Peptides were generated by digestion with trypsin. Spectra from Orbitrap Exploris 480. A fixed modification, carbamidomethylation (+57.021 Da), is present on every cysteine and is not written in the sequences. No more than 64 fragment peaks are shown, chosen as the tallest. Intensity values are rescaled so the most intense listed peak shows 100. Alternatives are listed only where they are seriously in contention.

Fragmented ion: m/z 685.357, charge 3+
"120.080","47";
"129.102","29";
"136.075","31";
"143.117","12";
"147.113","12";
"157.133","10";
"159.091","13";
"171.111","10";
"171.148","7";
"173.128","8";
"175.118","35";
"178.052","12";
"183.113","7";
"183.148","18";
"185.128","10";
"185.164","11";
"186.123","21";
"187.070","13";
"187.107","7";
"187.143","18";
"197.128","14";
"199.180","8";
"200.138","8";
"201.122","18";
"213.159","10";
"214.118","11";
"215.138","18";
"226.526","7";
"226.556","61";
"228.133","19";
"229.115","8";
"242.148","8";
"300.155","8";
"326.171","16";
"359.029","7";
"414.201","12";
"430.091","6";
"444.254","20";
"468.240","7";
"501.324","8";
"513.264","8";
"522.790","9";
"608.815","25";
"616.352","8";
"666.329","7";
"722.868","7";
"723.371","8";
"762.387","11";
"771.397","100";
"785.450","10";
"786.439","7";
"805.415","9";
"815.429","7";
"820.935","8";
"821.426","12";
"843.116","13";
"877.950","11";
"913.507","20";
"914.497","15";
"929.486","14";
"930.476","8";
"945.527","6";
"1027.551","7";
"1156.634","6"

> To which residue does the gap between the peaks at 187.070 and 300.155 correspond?
It works out to 113.085, which fits leucine or isoleucine (L/I) (residue mass 113.084).

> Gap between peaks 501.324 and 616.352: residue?
The gap equals 115.028 and corresponds to aspartate (D), which has a residue mass of 115.027.

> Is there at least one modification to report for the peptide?
No, there is none to report.

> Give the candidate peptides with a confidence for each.
* ADLNVPLDGDVITDDGRIR: 99%

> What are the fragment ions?
y1 at 175.118 | b2 at 187.070 | b3 at 300.155 | int(PLD) at 326.171 | b4 at 414.201 | y4 at 501.324 | b5 at 513.264 | y9(2+) at 522.790 | y11(2+) at 608.815 | y5 at 616.352 | y12(2+) at 666.329 | y13(2+) at 722.868 | y13(2+)+i at 723.371 | y14-H2O(2+) at 762.387 | y14(2+) at 771.397 | y15(2+) at 820.935 | y16(2+) at 877.950 | y9-NH3 at 1027.551

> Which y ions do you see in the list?
y1, y4, y5, y9, y11, y12, y13, y14, y15 and y16.

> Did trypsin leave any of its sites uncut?
n = 1; after R17.